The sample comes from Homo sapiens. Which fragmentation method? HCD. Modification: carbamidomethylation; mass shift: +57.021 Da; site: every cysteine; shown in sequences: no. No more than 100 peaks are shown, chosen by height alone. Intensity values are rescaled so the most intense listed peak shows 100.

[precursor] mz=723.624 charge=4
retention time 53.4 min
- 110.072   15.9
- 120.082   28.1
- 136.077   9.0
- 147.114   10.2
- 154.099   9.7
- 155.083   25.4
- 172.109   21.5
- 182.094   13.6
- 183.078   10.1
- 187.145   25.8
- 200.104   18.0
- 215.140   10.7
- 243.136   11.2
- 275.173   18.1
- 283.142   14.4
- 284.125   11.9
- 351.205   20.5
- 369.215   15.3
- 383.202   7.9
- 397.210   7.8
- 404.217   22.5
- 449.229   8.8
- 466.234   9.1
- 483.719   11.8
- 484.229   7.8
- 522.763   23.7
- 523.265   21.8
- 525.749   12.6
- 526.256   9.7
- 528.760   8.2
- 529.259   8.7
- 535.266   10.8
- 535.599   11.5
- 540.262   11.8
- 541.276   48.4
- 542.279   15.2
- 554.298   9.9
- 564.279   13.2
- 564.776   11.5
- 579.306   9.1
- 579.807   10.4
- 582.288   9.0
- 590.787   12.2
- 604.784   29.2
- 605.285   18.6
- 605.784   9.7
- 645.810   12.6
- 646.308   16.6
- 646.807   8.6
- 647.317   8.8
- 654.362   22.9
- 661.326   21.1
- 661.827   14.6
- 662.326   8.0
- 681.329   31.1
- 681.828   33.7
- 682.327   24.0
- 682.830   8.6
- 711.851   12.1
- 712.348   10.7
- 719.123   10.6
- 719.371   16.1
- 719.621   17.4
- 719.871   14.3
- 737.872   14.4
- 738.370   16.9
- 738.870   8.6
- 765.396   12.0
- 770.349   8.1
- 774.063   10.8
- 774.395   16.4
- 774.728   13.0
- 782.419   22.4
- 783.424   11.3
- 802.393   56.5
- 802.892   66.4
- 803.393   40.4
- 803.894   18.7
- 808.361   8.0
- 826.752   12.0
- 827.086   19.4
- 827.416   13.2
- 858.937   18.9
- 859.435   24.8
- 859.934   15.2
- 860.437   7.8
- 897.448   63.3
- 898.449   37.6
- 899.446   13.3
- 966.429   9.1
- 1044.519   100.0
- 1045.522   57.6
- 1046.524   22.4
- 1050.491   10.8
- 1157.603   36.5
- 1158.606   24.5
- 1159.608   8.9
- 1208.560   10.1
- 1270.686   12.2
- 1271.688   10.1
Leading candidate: QATISAPHMHAYALELLFDQLHEGAK (very strong, 99%)
Chemical formula: C130H199N35O38S | Intensity explained: 81% | Backbone bonds with an ion: 13 of 25 | Source protein: Protein-L-isoaspartate(D-aspartate) O-methyltransferase (PCMT1, P22061)
Peak annotations:
1044.519  y9
802.892  b15-NH3^2
897.448  y8
1045.522  y9 isotope
802.393  b15-H2O^2
541.276  y5
803.393  b15-NH3^2 isotope
898.449  y8 isotope
1157.603  y10
681.828  b13-NH3^2
681.329  b13-H2O^2
120.082  Imm-F
187.145  int(TI-CO)
859.435  b16-NH3^2
1158.606  y10 isotope
682.327  b13-NH3^2 isotope
522.763  y9^2
654.362  y6
404.217  y4
782.419  y7
1046.524  y9 2nd isotope
523.265  y9^2 isotope
172.109  a2
827.086  y22^3 isotope
858.937  b16-H2O^2
803.894  b15-NH3^2 2nd isotope
275.173  y3
200.104  b2
719.621  precursor-NH3^4 isotope
738.370  b14-NH3^2
646.308  b12-NH3^2
774.395  y20^3 isotope
719.371  precursor-NH3^4
110.072  Imm-H
369.215  int(ISAP)
859.934  b16-NH3^2 isotope
542.279  y5 isotope
737.872  b14-H2O^2
283.142  b3-H2O
719.871  precursor-NH3^4 2nd isotope
182.094  b2-H2O
899.446  y8 2nd isotope
564.279  b11-H2O^2
827.416  y22^3 2nd isotope
774.728  y20^3 2nd isotope
645.810  b12-H2O^2
1270.686  y11
765.396  y7-NH3
826.752  y22^3
284.125  b3-NH3
564.776  b11-H2O^2 isotope
783.424  y7 isotope
243.136  int(LE)
774.063  y20^3
215.140  int(TI)
719.123  precursor-H2O^4
579.807  y10^2 isotope
147.114  y1
183.078  b2-NH3
1271.688  y11 isotope
554.298  b6-H2O
579.306  y10^2
136.077  Imm-Y
1159.608  y10 2nd isotope
449.229  y8^2
529.259  b10-H2O^2 isotope
682.830  b13-NH3^2 2nd isotope
738.870  b14-NH3^2 isotope
646.807  b12-NH3^2 isotope
528.760  b10-H2O^2
383.202  y7-NH3^2
860.437  b16-NH3^2 2nd isotope
397.210  b4-NH3